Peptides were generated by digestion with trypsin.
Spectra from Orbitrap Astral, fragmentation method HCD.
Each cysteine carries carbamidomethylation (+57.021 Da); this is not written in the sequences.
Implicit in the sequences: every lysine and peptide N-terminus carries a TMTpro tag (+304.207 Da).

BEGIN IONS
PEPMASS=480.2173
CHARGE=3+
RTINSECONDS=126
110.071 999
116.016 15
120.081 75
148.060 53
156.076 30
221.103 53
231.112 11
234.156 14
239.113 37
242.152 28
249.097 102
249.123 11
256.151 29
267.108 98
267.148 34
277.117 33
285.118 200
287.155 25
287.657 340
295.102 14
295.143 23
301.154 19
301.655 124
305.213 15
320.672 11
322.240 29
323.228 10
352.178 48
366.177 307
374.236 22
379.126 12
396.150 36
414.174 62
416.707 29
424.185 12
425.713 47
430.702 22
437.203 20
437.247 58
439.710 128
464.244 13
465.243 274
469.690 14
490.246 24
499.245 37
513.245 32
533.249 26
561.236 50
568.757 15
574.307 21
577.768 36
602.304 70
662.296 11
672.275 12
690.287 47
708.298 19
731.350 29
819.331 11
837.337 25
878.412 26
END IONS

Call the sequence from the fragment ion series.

The precursor is at m/z 480.2173, its charge is 3+, and its neutral mass is 1437.630 Da.

Start at 19.018 (water plus a proton) and follow the y series from the C-terminus:
y1 148.060: +129.042 = E
y2 285.118: +137.058 = H
y 708.298: +423.180 = an open gap
y 837.337: +129.039 = E
Remaining mass between the last y ion and MH+: 601.30 = a gap (could be C(+57.02) + H, after taking off the terminal +304.21, in either order)

b ions read from the N-terminal end; the starting point is a proton (1.007):
b1 465.243: +464.236 = C(+57.02) with the terminal +304.21
b2 602.304: +137.061 = H
b3 731.350: +129.046 = E
b4 878.412: +147.062 = F

From b 878.412, y 285.118 and the neutral mass: 276.11 = a gap (could be E + F, in either order)

The steps fix CHEF{276.11}HE, where a mass stands for residues that they leave open.

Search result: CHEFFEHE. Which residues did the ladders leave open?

FE weighs 276.111, for the gap of 276.11.
Peptide mass: 1437.631 Da (calculated).

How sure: confident
Identified fragments: 110.071 -> imm. H; 120.081 -> imm. F; 148.060 -> y1; 249.123 -> int EF-CO; 267.108 -> y2-H2O; 267.148 -> int FF-CO; 277.117 -> int EF; 285.118 -> y2; 295.143 -> int FF; 301.655 -> b2++; 305.213 -> tag ion; 366.177 -> b3++; 396.150 -> y3-H2O; 414.174 -> int HEF; 424.185 -> int EFF; 430.702 -> b4-H2O++; 437.247 -> a1; 439.710 -> b4++; 465.243 -> b1; 513.245 -> b5++; 568.757 -> b6-H2O++; 574.307 -> a2; 577.768 -> b6++; 602.304 -> b2; 690.287 -> y5-H2O; 708.298 -> y5; 731.350 -> b3; 819.331 -> y6-H2O; 837.337 -> y6; 878.412 -> b4